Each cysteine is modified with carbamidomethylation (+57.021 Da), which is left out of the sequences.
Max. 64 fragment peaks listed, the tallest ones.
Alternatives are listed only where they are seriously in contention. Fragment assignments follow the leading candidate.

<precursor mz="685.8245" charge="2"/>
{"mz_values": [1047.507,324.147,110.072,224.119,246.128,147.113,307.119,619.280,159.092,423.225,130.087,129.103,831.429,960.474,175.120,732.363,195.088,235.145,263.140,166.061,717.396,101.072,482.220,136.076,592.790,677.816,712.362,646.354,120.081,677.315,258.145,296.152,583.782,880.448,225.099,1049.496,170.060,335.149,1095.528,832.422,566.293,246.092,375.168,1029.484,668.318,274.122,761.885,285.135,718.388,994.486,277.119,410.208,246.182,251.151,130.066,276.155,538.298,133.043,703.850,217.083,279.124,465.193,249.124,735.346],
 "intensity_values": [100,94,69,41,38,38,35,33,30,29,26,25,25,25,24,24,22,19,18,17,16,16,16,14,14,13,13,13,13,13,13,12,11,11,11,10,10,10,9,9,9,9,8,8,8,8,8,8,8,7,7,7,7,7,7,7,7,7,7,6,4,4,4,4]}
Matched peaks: y1 (175.120); y2 (335.149); y3 (482.220); y4 (619.280); y5 (732.363); y6 (831.429); y7 (960.474); y8 (1047.507); y9++ (592.790); b2 (324.147); y3-NH3 (465.193); y9-H2O++ (583.782); a2 (296.152); precursor-NH3++ (677.315); int SE (217.083); int HS (225.099); int LH (251.151); int HF (285.135); imm. H (110.072); imm. F (120.081); imm. C(cam) (133.043); imm. W (159.092); precursor-NH3++ 13C (677.816)
Assignment: WHSEVLHFCR, secure, 99%
Chemical formula: C62H87N19O15S
Error: -0.4 ppm
Explained intensity: 50%
Protein's organism: Neurospora crassa
Order taken from the database: none

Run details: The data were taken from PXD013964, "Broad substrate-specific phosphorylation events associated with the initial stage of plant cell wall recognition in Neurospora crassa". Material from Neurospora crassa was analysed. Recorded for this sample: strain: FGSC 2489; genotype: wild type; medium: Vogel's salts, pre-grown on 2% sucrose; treatment: D-xylose; dose: 2 mM; time: 2 minute. Digestion: trypsin. Spectrometer: Q Exactive.